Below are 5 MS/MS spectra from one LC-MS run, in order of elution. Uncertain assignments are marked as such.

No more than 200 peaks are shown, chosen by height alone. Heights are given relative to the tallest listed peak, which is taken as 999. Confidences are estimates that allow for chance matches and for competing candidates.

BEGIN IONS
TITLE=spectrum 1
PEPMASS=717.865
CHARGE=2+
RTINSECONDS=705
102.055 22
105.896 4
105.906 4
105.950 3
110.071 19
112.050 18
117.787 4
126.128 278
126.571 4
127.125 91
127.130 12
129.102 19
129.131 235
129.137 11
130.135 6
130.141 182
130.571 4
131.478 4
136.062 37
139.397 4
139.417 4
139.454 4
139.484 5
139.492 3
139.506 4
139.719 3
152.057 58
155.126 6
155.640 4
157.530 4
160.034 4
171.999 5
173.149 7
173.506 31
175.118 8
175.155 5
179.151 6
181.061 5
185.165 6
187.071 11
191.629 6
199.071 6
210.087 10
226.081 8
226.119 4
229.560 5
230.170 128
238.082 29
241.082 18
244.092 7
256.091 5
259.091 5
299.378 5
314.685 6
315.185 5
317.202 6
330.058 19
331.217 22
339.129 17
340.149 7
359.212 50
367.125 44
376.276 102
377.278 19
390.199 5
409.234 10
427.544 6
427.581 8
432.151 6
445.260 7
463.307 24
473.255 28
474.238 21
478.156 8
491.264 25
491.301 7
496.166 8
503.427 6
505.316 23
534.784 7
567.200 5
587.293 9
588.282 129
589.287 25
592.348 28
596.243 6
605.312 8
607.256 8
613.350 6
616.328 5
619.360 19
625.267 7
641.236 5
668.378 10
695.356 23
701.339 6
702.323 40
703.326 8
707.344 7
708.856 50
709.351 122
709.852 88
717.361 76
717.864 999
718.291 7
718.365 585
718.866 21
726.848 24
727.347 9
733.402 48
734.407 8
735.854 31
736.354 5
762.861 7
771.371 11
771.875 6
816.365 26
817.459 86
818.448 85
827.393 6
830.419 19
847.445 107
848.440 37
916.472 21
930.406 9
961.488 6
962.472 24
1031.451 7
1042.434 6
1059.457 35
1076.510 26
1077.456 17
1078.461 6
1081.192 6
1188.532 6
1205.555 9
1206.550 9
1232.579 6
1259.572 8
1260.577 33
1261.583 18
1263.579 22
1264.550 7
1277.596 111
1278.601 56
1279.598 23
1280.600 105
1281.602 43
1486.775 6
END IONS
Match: (tmt)-ENN(deam)NNNEK(tmt) (90%); else (tmt)-EN(deam)NNNNEK(tmt) (10%)
Modified residues: a TMT 6/10/11-plex tag on the N-terminus, deamidation on N3 and a TMT 6/10/11-plex tag on K8
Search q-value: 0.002
From protein: Coilin (COIL, P38432)
Fragment annotation, taking the likeliest candidate: E immonium (102.06) | tag reporter (126.13) | tag reporter (127.13) | tag reporter (127.13) | tag reporter (129.13) | tag reporter (129.14) | tag reporter (130.14) | tag reporter (130.14) | intact tag (230.17) | a1 (331.22) | b1 (359.21) | y1 (376.28) | y1 M+1 (377.28) | a2 (445.26) | b2 (473.26) | y2 (505.32) | b3 (588.28) | b3 M+1 (589.29) | y3 (619.36) | b4 (702.32) | b4 M+1 (703.33) | precursor-H2O++ (708.86) | precursor-NH3++ (709.35) | precursor-NH3++ M+1 (709.85) | precursor++ (717.86) | precursor++ M+1 (718.37) | precursor++ M+2 (718.87) | y4 (733.40) | y4 M+1 (734.41) | b5 (816.37) | y5-NH3 (830.42) | y5 (847.45) | b6 (930.41) | y6 (962.47) | a7 (1031.45) | b7-NH3 (1042.43) | b7 (1059.46) | y7 (1076.51)

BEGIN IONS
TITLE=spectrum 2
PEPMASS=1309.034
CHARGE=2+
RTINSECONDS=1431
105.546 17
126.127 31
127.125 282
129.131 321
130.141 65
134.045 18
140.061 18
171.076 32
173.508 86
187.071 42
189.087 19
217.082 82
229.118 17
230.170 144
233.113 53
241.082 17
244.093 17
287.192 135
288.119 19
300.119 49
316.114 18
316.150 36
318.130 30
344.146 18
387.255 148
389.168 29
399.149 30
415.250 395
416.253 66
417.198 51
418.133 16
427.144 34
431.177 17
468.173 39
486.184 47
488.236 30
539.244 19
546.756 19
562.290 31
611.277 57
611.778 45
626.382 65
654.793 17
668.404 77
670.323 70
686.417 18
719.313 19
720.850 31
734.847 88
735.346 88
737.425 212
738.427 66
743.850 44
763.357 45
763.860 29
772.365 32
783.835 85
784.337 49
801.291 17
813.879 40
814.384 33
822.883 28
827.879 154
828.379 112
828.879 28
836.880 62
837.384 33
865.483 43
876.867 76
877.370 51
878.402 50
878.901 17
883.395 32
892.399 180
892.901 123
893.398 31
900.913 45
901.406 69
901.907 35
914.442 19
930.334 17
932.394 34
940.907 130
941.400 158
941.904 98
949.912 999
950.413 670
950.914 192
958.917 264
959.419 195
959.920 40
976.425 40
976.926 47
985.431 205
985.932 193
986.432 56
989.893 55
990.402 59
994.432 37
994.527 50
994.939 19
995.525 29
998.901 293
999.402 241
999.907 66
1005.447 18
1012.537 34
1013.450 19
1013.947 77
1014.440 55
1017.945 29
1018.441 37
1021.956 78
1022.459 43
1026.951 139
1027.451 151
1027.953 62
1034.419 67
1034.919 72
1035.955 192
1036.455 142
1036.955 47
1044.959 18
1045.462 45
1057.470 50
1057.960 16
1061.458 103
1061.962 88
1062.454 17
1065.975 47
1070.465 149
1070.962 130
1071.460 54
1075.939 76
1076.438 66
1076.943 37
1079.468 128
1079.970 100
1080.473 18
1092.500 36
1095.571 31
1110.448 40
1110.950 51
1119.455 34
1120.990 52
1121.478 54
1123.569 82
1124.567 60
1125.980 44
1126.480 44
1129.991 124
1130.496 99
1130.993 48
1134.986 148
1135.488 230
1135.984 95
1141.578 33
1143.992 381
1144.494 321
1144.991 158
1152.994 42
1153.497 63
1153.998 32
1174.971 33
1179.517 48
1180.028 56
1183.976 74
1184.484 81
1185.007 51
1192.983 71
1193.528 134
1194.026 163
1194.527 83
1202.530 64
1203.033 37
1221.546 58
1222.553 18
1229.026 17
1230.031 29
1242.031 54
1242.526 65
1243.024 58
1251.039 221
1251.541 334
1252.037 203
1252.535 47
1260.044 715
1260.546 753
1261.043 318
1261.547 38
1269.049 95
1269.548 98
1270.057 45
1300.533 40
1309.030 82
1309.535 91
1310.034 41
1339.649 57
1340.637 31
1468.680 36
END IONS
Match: (tmt)-GQPRS(ph)QEESEEGEEDATSEVD (99%)
Modified residues: a TMT 6/10/11-plex tag on the N-terminus and phosphorylation on S5
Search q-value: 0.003
From protein: Secretogranin-1 (CHGB, P05060)
Fragment annotation: tag reporter (126.13) | tag reporter (127.13) | tag reporter (129.13) | tag reporter (130.14) | y1 (134.05) | int. TS-H2O (171.08) | int. EG (187.07) | int. TS (189.09) | int. ES (217.08) | int. EV (229.12) | intact tag (230.17) | y2 (233.11) | b1 (287.19) | int. DAT (288.12) | int. TSE-H2O (300.12) | int. EEG (316.11) | int. SEV (316.15) | int. TSE (318.13) | y3-H2O (344.15) | a2 (387.26) | int. ATSE (389.17) | b2 (415.25) | b2 M+1 (416.25) | int. TSEV (417.20) | y4-H2O (431.18) | b4 (668.40) | b10-H3PO4++ (670.32) | b10++ (719.31) | b11-H3PO4++ (734.85) | b11-H3PO4++ M+1 (735.35) | b5-H3PO4 (737.43) | b5-H3PO4 M+1 (738.43) | b12-H3PO4++ (763.36) | b12-H3PO4++ M+1 (763.86) | b11++ (783.84) | b11++ M+1 (784.34) | b13-H3PO4++ (827.88) | b13-H3PO4++ M+1 (828.38) | b13-H3PO4++ M+2 (828.88) | b6-H3PO4 (865.48) | b13++ (876.87) | b13++ M+1 (877.37) | b14-H3PO4++ (892.40) | b14-H3PO4++ M+1 (892.90) | b14-H3PO4++ M+2 (893.40) | b15-H3PO4++ (949.91) | b15-H3PO4++ M+1 (950.41) | b15-H3PO4++ M+2 (950.91) | b16-H3PO4++ (985.43) | b16-H3PO4++ M+1 (985.93) | b16-H3PO4++ M+2 (986.43) | b15-H2O++ (989.89) | b15-H2O++ M+1 (990.40) | b7-H3PO4 (994.53) | b7-H3PO4 M+1 (995.53) | b15++ (998.90) | b15++ M+1 (999.40) | b15++ M+2 (999.91) | b16++ (1034.42) | b16++ M+1 (1034.92) | b17-H3PO4++ (1035.96) | b17-H3PO4++ M+1 (1036.46) | b17-H3PO4++ M+2 (1036.96) | b17-H2O++ (1075.94) | b17-H2O++ M+1 (1076.44) | b17-H2O++ M+2 (1076.94) | b18-H3PO4++ (1079.47) | b18-H3PO4++ M+1 (1079.97) | b18-H3PO4++ M+2 (1080.47) | b7 (1092.50) | b18-H2O++ (1119.46) | b8-H3PO4 (1123.57) | b8-H3PO4 M+1 (1124.57) | b19-H3PO4++ (1143.99) | b19-H3PO4++ M+1 (1144.49) | b19-H3PO4++ M+2 (1144.99) | b19-H2O++ (1183.98) | b19-H2O++ M+1 (1184.48) | b19++ (1192.98) | b20-H3PO4++ (1193.53) | b20-H3PO4++ M+1 (1194.03) | b20-H3PO4++ M+2 (1194.53) | b8 (1221.55) | b8 M+1 (1222.55) | precursor-H3PO4++ (1260.04) | precursor-H3PO4++ M+1 (1260.55) | precursor-H3PO4++ M+2 (1261.04) | precursor-H3PO4++ M+3 (1261.55) | precursor-NH3++ (1300.53) | precursor++ (1309.03) | precursor++ M+1 (1309.54) | precursor++ M+2 (1310.03) | b10-H3PO4 (1339.65) | b11-H3PO4 (1468.68)

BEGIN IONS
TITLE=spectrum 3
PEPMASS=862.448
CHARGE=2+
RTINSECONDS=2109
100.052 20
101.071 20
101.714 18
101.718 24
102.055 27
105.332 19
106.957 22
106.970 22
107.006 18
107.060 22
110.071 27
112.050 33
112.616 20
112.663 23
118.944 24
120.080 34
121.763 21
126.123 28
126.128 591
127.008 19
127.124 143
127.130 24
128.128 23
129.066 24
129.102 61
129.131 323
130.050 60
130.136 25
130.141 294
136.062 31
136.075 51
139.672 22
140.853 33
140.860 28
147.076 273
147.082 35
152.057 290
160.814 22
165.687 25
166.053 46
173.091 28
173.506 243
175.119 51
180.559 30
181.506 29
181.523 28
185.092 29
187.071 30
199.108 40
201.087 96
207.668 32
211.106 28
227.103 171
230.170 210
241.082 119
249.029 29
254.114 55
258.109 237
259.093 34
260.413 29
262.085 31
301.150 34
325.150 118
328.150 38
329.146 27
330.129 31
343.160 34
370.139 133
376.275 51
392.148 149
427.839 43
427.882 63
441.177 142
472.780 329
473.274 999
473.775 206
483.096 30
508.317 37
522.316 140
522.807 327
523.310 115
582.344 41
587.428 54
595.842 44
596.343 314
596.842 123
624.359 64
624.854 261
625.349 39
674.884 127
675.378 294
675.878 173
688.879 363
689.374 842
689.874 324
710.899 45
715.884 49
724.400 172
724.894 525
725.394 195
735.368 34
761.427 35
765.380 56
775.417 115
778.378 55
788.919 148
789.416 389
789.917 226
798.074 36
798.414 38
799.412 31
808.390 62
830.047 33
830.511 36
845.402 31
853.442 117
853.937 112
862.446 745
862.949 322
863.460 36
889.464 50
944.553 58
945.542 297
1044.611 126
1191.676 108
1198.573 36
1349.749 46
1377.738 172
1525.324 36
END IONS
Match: (tmt)-K(tmt)QN(deam)DVFGEAEQ (60%); else (tmt)-K(tmt)Q(deam)NDVFGEAEQ (35%)
From protein: Rab GDP dissociation inhibitor alpha (GDI1, P31150)
Fragment annotation, taking the likeliest candidate: Q immonium (101.07) | E immonium (102.06) | F immonium (120.08) | tag reporter (126.12) | tag reporter (126.13) | tag reporter (127.12) | tag reporter (127.13) | tag reporter (128.13) | y1-H2O (129.07) | tag reporter (129.13) | tag reporter (130.14) | tag reporter (130.14) | y1 (147.08) | intact tag (230.17) | y2-H2O (258.11) | y2-NH3 (259.09) | y3-H2O (329.15) | y3-NH3 (330.13) | b5++ (522.81) | b5++ M+1 (523.31) | b1 (587.43) | b6++ (596.34) | b6++ M+1 (596.84) | b7++ (624.85) | b8++ (689.37) | b8++ M+1 (689.87) | b9-H2O++ (715.88) | b9++ (724.89) | b9++ M+1 (725.39) | b10++ (789.42) | b10++ M+1 (789.92) | b3 (830.51) | precursor-H2O++ (853.44) | precursor-H2O++ M+1 (853.94) | precursor++ (862.45) | precursor++ M+1 (862.95) | b4 (945.54) | b5 (1044.61) | b6 (1191.68) | a8 (1349.75) | b8 (1377.74)

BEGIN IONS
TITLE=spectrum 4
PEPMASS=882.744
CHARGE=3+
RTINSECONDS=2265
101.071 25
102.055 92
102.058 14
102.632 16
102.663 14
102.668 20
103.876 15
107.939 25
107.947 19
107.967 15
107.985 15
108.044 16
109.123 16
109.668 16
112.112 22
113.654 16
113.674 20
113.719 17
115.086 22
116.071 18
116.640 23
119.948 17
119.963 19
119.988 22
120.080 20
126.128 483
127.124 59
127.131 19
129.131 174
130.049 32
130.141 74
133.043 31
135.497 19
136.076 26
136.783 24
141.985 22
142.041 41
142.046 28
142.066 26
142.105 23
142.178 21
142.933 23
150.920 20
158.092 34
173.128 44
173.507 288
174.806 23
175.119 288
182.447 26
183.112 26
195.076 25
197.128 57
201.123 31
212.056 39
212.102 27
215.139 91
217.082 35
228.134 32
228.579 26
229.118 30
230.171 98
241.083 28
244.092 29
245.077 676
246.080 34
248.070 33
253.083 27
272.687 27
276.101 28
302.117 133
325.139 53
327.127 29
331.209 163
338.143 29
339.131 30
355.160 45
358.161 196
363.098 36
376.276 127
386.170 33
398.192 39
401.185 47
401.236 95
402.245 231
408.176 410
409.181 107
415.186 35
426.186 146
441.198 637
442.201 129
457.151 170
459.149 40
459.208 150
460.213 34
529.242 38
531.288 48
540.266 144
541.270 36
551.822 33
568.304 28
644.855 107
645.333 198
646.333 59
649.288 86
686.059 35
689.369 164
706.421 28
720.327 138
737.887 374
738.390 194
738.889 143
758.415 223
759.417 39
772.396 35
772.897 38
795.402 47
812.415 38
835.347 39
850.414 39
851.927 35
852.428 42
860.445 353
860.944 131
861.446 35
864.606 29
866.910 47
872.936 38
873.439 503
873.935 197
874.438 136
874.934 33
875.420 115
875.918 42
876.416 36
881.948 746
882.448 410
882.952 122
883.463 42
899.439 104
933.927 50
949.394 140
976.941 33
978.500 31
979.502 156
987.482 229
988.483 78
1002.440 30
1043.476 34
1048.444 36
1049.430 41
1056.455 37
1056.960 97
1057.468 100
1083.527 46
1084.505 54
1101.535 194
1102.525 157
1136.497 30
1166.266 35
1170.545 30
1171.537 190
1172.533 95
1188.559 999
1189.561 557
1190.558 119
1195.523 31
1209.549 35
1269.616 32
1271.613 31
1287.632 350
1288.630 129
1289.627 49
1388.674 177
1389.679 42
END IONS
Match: (tmt)-GNPGEQSPSPEQFINN(deam)AGAGDSSR (80%); else other (20%)
Fragment annotation: Q immonium (101.07) | E immonium (102.06) | F immonium (120.08) | tag reporter (126.13) | tag reporter (127.12) | tag reporter (127.13) | tag reporter (129.13) | tag reporter (130.14) | y1-NH3 (158.09) | y1 (175.12) | intact tag (230.17) | b2 (401.24) | y7 (649.29) | y8 (720.33) | b6 (812.42) | y9 (835.35) | b7 (899.44) | y10 (949.39) | b9 (1083.53) | y12 (1209.55)

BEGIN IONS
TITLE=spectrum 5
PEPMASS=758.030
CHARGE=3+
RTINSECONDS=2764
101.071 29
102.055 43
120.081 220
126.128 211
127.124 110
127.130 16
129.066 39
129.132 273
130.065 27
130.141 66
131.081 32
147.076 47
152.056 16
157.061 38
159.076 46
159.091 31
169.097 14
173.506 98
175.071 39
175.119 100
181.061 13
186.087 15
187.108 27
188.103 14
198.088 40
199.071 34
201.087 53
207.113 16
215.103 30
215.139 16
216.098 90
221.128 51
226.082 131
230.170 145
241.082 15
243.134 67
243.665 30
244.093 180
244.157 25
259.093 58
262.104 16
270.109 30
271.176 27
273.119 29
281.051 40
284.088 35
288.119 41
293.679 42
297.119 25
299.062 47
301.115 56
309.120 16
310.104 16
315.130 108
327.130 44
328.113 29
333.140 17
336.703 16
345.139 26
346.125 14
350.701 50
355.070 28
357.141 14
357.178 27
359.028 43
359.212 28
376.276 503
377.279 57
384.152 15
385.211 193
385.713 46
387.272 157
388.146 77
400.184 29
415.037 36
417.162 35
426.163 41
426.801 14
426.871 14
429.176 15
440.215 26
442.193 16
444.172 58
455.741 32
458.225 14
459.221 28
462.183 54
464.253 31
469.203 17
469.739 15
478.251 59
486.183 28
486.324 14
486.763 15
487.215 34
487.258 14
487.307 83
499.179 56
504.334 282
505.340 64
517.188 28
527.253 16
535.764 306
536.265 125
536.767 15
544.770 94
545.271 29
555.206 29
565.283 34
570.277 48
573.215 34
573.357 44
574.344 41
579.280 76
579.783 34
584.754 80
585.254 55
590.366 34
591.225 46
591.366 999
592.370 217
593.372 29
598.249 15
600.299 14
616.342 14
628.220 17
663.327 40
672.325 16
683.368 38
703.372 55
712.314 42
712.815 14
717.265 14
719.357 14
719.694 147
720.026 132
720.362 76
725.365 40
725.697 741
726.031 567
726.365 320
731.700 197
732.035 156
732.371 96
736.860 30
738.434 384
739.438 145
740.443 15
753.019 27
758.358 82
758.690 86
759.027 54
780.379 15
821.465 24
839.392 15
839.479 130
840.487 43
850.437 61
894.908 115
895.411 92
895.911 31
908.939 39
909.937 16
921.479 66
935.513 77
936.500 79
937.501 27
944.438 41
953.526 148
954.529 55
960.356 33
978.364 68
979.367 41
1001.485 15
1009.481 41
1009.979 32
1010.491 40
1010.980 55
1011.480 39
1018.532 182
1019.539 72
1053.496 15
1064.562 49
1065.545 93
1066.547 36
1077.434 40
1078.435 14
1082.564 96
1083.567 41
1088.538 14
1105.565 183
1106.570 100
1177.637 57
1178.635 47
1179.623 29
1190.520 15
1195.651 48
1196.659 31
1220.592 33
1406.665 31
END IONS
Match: SSSAEESGQDVLENTFSQK(tmt) (99%)
Modified residues: a TMT 6/10/11-plex tag on K19
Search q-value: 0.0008
From protein: Golgin subfamily B member 1 (GOLGB1, Q14789)
Fragment annotation: Q immonium (101.07) | E immonium (102.06) | F immonium (120.08) | tag reporter (126.13) | tag reporter (127.12) | tag reporter (127.13) | tag reporter (129.13) | tag reporter (130.14) | int. SA-CO (131.08) | a2 (147.08) | b2-H2O (157.06) | int. SA (159.08) | b2 (175.07) | int. GQ (186.09) | int. DV-CO (187.11) | int. NT-CO (188.10) | int. NT-H2O (198.09) | int. AE (201.09) | int. DV (215.10) | int. LE-CO (215.14) | int. NT (216.10) | intact tag (230.17) | int. EE-H2O (241.08) | int. LE (243.13) | b3-H2O (244.09) | y2-NH3++ (244.16) | int. EE (259.09) | b3 (262.10) | int. SAE-H2O (270.11) | int. SGQ (273.12) | int. SAE (288.12) | int. GQD (301.12) | b4-H2O (315.13) | int. ENT-H2O (327.13) | int. EES-H2O (328.11) | b4 (333.14) | int. ENT (345.14) | int. EES (346.13) | int. LEN (357.18) | y1 (376.28) | y1 M+1 (377.28) | int. SGQD (388.15) | int. GQDV (400.18) | int. SAEE (417.16) | b5-H2O (444.17) | int. LENT (458.23) | b5 (462.18) | y2-H2O (486.32) | y2-NH3 (487.31) | y2 (504.33) | y2 M+1 (505.34) | b6-H2O (573.22) | y3-H2O (573.36) | y3-NH3 (574.34) | b6 (591.23) | y3 (591.37) | y3 M+1 (592.37) | y3 M+2 (593.37) | b8-H2O (717.27) | y4 (738.43) | y4 M+1 (739.44) | y4 M+2 (740.44) | y5-H2O (821.47) | y5 (839.48) | y5 M+1 (840.49) | y6-H2O (935.51) | y6-NH3 (936.50) | y6-NH3 M+1 (937.50) | y6 (953.53) | y6 M+1 (954.53) | b10-H2O (960.36) | b10 (978.36) | b10 M+1 (979.37) | y7-H2O (1064.56) | y7-NH3 (1065.55) | y7-NH3 M+1 (1066.55) | b11 (1077.43) | b11 M+1 (1078.44) | y7 (1082.56) | y7 M+1 (1083.57) | y8-H2O (1177.64) | y8-H2O M+1 (1178.64) | b12 (1190.52) | y8 (1195.65) | y8 M+1 (1196.66)

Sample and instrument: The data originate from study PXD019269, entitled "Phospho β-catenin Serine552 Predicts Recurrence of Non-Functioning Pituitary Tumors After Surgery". Source species: Homo sapiens. Phosphoproteomic comparison of non-functioning pituitary neuroendocrine tumours grouped as non-invasive/non-recurrent, invasive and recurrent, aiming to find phosphorylation markers of recurrence after surgery. Tumour lysates were pooled per subgroup, TMT 4-plex labelled, combined, fractionated into 12 fractions and each fraction run in duplicate. Recorded for this sample: material: pituitary tumour tissue; clinical group: non-functioning pituitary tumour; extract: TiO2 phosphopeptide enrichment; tmt channels: non-invasive/non-recurrent (126), invasive (127, 129), recurrent (130); fraction: bRPLC fraction 6. Protease used: trypsin. Mass spectrometer LTQ Orbitrap, fragmentation HCD.